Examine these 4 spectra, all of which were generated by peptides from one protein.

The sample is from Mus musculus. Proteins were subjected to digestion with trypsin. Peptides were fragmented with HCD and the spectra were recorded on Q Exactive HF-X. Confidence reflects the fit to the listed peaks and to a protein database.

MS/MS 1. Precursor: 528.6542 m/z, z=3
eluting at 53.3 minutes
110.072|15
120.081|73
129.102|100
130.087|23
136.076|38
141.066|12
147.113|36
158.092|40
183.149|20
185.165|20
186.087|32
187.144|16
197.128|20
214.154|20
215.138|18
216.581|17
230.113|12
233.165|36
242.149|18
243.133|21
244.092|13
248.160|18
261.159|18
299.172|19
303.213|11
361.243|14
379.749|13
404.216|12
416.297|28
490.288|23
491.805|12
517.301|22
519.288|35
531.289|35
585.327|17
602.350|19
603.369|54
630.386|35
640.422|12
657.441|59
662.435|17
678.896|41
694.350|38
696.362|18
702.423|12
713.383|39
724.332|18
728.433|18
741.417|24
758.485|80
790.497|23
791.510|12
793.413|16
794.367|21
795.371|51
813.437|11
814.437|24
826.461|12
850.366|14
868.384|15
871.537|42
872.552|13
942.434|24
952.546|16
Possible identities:
- KVLEDQLTQILRK (prob. 99%)
Annotation: 147.113 -> y1, 303.213 -> y2, 416.297 -> y3, 657.441 -> y5, 758.485 -> y6, 379.749 -> y6++, 678.896 -> y11++, 728.433 -> y12++, 585.327 -> b5, 713.383 -> b6, 826.461 -> b7, 129.102 -> y1-H2O, 130.087 -> y1-NH3, 640.422 -> y5-NH3, 491.805 -> y8-NH3++, 696.362 -> b6-NH3, 519.288 -> b9-H2O++
Further peaks fit a co-eluting peptide: TLHQGEDSLLELTK [z=3] - 215.138 -> b2, 248.160 -> y2, 361.243 -> y3, 490.288 -> y4, 603.369 -> y5, 868.384 -> b8

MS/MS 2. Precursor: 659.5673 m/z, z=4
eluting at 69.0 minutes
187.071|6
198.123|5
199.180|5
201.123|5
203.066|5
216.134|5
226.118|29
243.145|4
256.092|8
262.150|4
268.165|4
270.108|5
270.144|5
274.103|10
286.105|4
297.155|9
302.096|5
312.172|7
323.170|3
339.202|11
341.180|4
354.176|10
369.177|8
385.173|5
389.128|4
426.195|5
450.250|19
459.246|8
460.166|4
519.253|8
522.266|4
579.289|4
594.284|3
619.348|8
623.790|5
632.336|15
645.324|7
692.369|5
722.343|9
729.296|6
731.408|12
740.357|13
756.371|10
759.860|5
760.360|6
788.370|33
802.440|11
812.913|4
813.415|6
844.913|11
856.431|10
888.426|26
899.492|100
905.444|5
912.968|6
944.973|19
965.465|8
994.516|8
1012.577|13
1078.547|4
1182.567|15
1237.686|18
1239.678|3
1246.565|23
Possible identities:
- ASDADSTVLSIGGSKPEDM[Oxidation]LWFHR (prob. 99%)
Annotation: 459.246 -> y3, 645.324 -> y4, 323.170 -> y4++, 905.444 -> y6, 1246.565 -> y9, 623.790 -> y9++, 759.860 -> y12++, 788.370 -> y13++, 844.913 -> y14++, 888.426 -> y15++, 944.973 -> y16++, 274.103 -> b3, 460.166 -> b5, 1182.567 -> y9-CH4SO, 722.343 -> y11-H2O++, 756.371 -> y13-CH4SO++, 812.913 -> y14-CH4SO++, 856.431 -> y15-CH4SO++, 912.968 -> y16-CH4SO++, 256.092 -> b3-H2O, 302.096 -> DAD internal, 389.128 -> SDAD internal, 760.360 -> y12++ 13C, 813.415 -> y14-CH4SO++ 13C
Further peaks fit a co-eluting peptide: EASVGPAQPQLPAVLQESR [z=3] - 262.150 -> y2, 519.253 -> y4, 632.336 -> y5, 731.408 -> y6, 740.357 -> b8, 802.440 -> y7, 899.492 -> y8, 965.465 -> b10, 1012.577 -> y9, 1078.547 -> b11, 1237.686 -> y11

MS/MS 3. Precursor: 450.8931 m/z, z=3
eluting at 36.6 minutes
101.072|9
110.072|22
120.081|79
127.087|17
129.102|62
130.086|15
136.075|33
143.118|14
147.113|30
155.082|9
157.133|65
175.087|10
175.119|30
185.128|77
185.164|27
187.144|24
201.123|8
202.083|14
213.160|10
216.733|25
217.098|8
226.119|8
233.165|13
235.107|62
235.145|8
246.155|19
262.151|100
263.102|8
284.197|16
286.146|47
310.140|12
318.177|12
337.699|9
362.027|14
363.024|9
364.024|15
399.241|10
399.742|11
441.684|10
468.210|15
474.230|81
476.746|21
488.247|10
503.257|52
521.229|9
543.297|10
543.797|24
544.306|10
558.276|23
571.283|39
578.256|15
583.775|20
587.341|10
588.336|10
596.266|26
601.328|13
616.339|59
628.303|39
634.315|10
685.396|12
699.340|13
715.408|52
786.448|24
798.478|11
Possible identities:
- IAPPDGTAGPPDSR (prob. 99%)
Annotation: 175.119 -> y1, 262.151 -> y2, 474.230 -> y4, 571.283 -> y5, 286.146 -> y5++, 628.303 -> y6, 699.340 -> y7, 583.775 -> y12++, 185.128 -> b2, 634.315 -> b7-H2O, 157.133 -> a2, 226.119 -> AGP internal, 310.140 -> PPD internal, 468.210 -> PPDGT internal

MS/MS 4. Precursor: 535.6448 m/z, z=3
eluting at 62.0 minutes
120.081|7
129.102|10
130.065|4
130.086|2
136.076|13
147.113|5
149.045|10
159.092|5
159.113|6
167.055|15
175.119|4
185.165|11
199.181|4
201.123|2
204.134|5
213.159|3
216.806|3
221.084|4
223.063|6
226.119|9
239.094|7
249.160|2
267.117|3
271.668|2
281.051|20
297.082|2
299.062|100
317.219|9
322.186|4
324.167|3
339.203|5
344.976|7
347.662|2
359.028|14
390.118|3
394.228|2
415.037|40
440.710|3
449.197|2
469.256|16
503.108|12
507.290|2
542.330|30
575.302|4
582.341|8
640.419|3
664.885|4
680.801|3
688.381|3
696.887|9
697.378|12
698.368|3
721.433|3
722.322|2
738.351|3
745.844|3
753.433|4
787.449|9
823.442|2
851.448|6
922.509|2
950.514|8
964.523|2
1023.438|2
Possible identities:
- VLSRALM[Oxidation]YIPQLGK (prob. 99%)
Annotation: 147.113 -> y1, 204.134 -> y2, 317.219 -> y3, 159.113 -> y3++, 542.330 -> y5, 271.668 -> y5++, 696.887 -> y12++, 753.433 -> y13++, 213.159 -> b2, 640.419 -> b6, 787.449 -> b7, 394.228 -> b7++, 950.514 -> b8, 129.102 -> y1-H2O, 130.086 -> y1-NH3, 664.885 -> y12-CH4SO++, 688.381 -> y12-NH3++, 721.433 -> y13-CH4SO++, 185.165 -> a2, 339.203 -> IPQ internal, 136.076 -> imm. Y

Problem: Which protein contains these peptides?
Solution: HECT domain E3 ubiquitin protein ligase 4 (Hectd4, E9Q2E4).